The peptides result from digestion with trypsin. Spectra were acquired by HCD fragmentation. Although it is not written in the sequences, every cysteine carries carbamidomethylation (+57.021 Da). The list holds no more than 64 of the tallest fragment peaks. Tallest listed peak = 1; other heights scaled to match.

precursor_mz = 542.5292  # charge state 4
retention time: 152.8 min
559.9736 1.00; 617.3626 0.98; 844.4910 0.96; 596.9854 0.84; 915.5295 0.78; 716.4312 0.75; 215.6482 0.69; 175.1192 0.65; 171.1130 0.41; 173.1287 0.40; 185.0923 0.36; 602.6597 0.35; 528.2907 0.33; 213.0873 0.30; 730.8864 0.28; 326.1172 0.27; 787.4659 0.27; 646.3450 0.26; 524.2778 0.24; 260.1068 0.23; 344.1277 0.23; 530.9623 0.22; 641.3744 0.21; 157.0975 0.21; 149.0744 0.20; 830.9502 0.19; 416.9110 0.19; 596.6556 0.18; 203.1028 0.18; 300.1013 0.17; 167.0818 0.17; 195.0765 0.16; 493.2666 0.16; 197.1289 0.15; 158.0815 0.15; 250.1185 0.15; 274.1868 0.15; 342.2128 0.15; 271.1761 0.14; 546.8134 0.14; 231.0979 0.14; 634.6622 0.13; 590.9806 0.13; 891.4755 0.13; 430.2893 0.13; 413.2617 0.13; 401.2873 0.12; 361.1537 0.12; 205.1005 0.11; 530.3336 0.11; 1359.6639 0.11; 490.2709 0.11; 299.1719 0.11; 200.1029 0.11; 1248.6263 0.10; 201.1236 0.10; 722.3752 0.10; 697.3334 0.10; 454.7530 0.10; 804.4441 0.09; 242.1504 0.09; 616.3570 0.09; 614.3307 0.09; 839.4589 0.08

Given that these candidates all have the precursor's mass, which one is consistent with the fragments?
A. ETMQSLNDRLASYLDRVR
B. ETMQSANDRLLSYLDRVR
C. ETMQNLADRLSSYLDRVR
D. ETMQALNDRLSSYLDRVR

ETMQSLNDRLASYLDRVR, choice A.

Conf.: 99%
Assigned peaks: {"y1": 175.1192, "y2": 274.1868, "y3": 430.2893, "y3++": 215.6482, "y7++": 454.7530, "y8++": 490.2709, "y9++": 546.8134, "y10+++": 416.9110, "y12+++": 493.2666, "y13+++": 530.9623, "y14++": 839.4589, "y14+++": 559.9736, "y15+++": 602.6597, "y16+++": 646.3450, "b2": 231.0979, "y3-NH3": 413.2617, "y4-NH3": 528.2907, "y5-NH3": 641.3744, "y6-NH3": 804.4441, "y7-NH3": 891.4755, "y12-NH3++": 730.8864, "y14-NH3++": 830.9502, "b2-H2O": 213.0873, "b3-H2O": 344.1277, "a2": 203.1028, "TMQ internal": 361.1537}